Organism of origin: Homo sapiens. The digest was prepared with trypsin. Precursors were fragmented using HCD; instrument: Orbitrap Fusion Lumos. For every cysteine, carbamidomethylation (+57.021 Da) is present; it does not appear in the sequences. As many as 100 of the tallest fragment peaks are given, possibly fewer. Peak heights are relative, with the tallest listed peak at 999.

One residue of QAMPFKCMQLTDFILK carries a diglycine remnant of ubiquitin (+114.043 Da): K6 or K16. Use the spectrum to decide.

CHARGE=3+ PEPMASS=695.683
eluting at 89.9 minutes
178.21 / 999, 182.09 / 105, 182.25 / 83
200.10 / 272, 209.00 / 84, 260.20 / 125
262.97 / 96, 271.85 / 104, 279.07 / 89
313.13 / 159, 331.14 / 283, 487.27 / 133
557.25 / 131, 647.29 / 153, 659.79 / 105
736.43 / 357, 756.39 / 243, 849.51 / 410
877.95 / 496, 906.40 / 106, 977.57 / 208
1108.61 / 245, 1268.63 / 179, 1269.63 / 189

ion(s): y6 at 736.43, y7 at 849.51 and y9 at 1108.61 | fits: K6 | does not fit: K16. The modification sits at K6, so the peptide is QAMPFK(gg)CMQLTDFILK.

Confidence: 99%
Peak labels: 182.09: b2-18 | 200.10: b2 | 260.20: y2 | 313.13: b3-18 | 331.14: b3 | 487.27: internal-PFK(gg) | 557.25: b5-18 | 647.29: internal-PFK(gg)C | 736.43: y6 | 849.51: y7 | 877.95: y13^2 | 906.40: internal-PFK(gg)CMQ | 977.57: y8 | 1108.61: y9